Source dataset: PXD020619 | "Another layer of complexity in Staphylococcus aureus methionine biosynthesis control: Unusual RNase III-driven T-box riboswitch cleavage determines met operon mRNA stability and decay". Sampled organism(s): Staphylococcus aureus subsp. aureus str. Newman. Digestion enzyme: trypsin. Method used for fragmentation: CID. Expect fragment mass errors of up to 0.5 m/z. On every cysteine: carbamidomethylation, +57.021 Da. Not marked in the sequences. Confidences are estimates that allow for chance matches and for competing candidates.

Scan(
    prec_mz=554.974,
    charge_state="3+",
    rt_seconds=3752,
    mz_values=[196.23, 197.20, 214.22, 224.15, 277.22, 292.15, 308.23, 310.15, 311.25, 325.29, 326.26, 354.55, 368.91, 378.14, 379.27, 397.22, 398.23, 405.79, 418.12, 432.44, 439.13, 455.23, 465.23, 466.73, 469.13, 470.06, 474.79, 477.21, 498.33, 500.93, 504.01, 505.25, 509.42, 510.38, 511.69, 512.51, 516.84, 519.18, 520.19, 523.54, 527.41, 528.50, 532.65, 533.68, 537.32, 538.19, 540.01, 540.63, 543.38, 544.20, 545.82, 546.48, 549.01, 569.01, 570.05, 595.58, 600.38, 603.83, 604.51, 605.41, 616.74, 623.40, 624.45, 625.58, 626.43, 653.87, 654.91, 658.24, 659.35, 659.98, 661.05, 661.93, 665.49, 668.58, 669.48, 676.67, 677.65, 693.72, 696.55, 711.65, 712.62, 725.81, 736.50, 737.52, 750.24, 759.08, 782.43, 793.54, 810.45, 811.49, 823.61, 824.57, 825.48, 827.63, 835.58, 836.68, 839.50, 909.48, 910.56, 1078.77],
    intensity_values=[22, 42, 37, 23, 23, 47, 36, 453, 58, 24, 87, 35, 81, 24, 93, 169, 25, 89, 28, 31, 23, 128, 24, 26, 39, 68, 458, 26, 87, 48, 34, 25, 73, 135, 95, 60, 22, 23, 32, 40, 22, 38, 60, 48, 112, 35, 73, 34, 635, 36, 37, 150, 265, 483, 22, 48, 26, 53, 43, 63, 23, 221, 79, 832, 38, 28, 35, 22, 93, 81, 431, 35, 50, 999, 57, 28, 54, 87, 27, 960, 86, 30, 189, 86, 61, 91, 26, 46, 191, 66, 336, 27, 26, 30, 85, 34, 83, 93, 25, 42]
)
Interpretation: QITALNIVNEKEYK [99%]
Modifications: none; Bond coverage: 9 of 13; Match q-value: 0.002; Taxon: Staphylococcus aureus; Observed mass: 1661.900 Da
Interpreted peaks: b12-H2O++ at 668.58, y12++ at 711.65, y10++ at 625.58, y9++ at 569.01, y12+++ at 474.79, y2+ at 310.15, y11++ at 661.05, b6-H2O+ at 623.40, y6+ at 810.45, b7-H2O+ at 736.50, b4-NH3+ at 397.22, b5-NH3+ at 510.38, y7++ at 455.23, y8++ at 511.69, y7+ at 909.48, b13++ or y13-H2O++ at 759.08, y6++ at 405.79, b3-NH3+ at 326.26, b7-H2O+ iso1 at 737.52, b8-H2O+ at 835.58, b7-H2O++ at 368.91, b6-H2O+ iso1 at 624.45, y6+ iso1 at 811.49, b8-H2O+ iso1 at 836.68, y7+ iso1 at 910.56, b4-NH3+ iso1 at 398.23, y3+ at 439.13, b5+ at 527.41